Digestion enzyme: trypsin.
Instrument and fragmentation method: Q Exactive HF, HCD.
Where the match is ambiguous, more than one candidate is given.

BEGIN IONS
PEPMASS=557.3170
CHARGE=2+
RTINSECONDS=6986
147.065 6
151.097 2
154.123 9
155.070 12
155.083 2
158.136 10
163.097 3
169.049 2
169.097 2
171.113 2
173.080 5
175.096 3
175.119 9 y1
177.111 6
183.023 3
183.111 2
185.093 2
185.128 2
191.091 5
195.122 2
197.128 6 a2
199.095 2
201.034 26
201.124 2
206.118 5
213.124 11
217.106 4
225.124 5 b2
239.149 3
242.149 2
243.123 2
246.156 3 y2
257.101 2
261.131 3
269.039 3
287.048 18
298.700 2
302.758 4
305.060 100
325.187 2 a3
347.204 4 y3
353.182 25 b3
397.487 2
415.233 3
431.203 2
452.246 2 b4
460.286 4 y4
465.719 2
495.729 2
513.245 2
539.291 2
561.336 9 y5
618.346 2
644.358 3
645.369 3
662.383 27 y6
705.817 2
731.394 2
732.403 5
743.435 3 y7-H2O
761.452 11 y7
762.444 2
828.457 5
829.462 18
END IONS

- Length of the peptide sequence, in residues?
  10 residues.

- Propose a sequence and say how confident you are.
  [Gln->pyro-Glu]-QLQVTTLTAR (0.99)

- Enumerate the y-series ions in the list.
  y1, y2, y3, y4, y5, y6 and y7.

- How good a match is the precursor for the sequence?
  A theoretical m/z of 557.3168 puts the error at +0.4 ppm.